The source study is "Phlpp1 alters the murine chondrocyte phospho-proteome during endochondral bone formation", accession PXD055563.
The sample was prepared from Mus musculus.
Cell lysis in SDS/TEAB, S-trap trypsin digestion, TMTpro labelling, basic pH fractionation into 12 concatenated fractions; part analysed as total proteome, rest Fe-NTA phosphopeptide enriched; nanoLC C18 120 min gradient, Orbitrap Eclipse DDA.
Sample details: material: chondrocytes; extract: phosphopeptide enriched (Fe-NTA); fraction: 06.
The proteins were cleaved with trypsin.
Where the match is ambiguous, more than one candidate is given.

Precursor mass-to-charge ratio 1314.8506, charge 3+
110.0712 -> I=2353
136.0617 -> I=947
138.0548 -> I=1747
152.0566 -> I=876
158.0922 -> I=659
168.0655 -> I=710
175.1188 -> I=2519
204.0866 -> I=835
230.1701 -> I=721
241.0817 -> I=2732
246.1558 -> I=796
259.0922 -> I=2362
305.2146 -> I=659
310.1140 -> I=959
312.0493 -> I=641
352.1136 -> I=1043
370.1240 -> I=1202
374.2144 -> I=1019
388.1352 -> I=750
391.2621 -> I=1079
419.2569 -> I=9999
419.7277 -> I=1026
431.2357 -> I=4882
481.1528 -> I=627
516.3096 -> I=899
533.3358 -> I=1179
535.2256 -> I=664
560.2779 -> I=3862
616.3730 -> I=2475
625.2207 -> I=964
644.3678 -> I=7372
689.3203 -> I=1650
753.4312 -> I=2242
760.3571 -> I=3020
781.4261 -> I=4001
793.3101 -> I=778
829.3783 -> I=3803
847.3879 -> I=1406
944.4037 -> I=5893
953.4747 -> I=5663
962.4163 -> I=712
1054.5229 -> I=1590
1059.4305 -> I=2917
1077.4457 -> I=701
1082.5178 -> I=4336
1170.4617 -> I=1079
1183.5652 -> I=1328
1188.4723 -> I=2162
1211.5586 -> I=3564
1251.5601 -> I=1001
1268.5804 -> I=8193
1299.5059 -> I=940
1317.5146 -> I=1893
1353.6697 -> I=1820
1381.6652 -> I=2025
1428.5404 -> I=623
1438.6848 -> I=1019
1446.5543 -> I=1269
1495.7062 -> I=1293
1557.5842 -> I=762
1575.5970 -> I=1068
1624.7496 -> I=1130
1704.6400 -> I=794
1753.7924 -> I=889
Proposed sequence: [TMTpro]-NPQHGDEEGLGGEEEEEEEEEEDDS[Phospho]AEEGGAAR [firm, 99%]
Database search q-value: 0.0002
Measured neutral mass: 3941.530 Da
Order not shown by the fragments: E15-S25, G30-A31
Annotation:
ion	m/z
imm H	110.0712
y(1)-NH3	158.0922
y(1)	175.1188
internal EE-H2O	241.0817
y(2)	246.1558
internal EE	259.0922
whole tag	305.2146
internal HGD	310.1140
internal EEE-H2O	370.1240
y(4)	374.2144
internal EEE	388.1352
a(1)	391.2621
b(1)	419.2569
b(5)²⁺	419.7277
y(5)	431.2357
b(2)	516.3096
internal PQHGD	535.2256
y(6)	560.2779
a(3)	616.3730
b(3)	644.3678
y(7)	689.3203
a(4)	753.4312
y(8)	760.3571
b(4)	781.4261
y(9)-H3PO4	829.3783
y(10)-H3PO4	944.4037
b(6)	953.4747
a(7)	1054.5229
y(11)-H3PO4	1059.4305
b(7)	1082.5178
a(8)	1183.5652
y(12)-H3PO4	1188.4723
b(8)	1211.5586
b(9)-NH3	1251.5601
b(9)	1268.5804
y(13)-H3PO4	1317.5146
a(10)	1353.6697
b(10)	1381.6652
b(11)	1438.6848
y(14)-H3PO4	1446.5543
b(12)	1495.7062
y(15)-H3PO4	1575.5970
b(13)	1624.7496
y(16)-H3PO4	1704.6400
b(14)	1753.7924